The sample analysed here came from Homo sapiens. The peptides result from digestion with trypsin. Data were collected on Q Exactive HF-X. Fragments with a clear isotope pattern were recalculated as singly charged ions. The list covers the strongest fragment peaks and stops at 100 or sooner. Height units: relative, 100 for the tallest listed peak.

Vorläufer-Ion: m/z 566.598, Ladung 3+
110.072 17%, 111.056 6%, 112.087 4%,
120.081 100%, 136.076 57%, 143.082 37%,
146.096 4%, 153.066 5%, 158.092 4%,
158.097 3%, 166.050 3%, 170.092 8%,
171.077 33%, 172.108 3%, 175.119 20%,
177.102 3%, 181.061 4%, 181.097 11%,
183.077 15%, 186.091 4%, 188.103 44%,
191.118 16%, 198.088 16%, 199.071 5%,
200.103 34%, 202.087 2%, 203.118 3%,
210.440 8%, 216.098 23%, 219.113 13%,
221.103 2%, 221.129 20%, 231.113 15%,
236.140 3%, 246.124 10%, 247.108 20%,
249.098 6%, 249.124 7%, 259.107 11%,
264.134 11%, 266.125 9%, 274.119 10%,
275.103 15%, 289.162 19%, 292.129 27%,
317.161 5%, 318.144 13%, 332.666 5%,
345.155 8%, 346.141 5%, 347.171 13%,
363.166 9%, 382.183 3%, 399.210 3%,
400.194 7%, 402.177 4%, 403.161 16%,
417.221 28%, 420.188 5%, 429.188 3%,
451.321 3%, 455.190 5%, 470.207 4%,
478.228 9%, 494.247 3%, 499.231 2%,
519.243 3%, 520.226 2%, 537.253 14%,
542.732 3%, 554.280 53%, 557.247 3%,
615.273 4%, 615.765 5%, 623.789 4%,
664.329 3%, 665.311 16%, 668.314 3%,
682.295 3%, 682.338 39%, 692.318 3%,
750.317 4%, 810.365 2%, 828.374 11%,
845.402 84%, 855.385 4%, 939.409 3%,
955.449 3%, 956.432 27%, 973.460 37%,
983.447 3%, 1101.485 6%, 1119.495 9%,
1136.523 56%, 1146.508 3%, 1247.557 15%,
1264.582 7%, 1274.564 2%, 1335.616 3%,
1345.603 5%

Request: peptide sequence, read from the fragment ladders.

The precursor at m/z 566.598, charge 3+, has a neutral mass of 1696.772 Da.

y-ion series, C-terminus onward, starting at 19.018 (water plus a proton):
y1 175.119: +156.101 = R
y2 289.162: +114.043 = N
y3 417.221: +128.059 = Q
y4 554.280: +137.059 = H
y5 682.338: +128.058 = Q
y6 845.402: +163.064 = Y
y7 973.460: +128.058 = Q
y8 1136.523: +163.063 = Y
y9 1264.582: +128.059 = Q
y10 1335.616: +71.034 = A
Whole peptide (MH+) minus the last y ion: 362.16 = a stretch of undetermined residues

b series, read from the N-terminus, starting from a proton (1.007):
b2 216.098: +215.091 = a gap that could be N + T, or Q + S
b3 363.166: +147.068 = F

Partial sequence: [gap 215.091]FAQYQYQHQNR.

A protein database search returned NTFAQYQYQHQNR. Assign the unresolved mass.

215.091 Da is NT, whose residues add up to 215.091.
The peptide's calculated mass is 1696.771 Da.

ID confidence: very strong
Peak annotations: imm. H 110.072; imm. R-17 112.087; imm. F 120.081; imm. Y 136.076; y1-17 158.092; internal AQ-28 172.108; y1 175.119; a2 188.103; internal FA-28 191.118; b2-18 198.088; b2-17 199.071; internal AQ 200.103; b2 216.098; internal FA 219.113; internal TF-28 221.129; internal TF-18 231.113; internal TF 249.124; internal QY-28 264.134; internal QH 266.125; y2 289.162; internal QY 292.129; b3-18 345.155; b3-17 346.141; internal FAQ 347.171; b3 363.166; y3-18 399.210; y3-17 400.194; y3 417.221; internal QYQ 420.188; internal YQH 429.188; internal YQY 455.190; y4-17 537.253; y4 554.280; internal QYQH 557.247; y5-17 665.311; y10(2+) 668.314; y5 682.338; y6-17 828.374; y6 845.402; y7-17 956.432; y7 973.460; y8-17 1119.495; y8 1136.523; y9-17 1247.557; y9 1264.582; y10 1335.616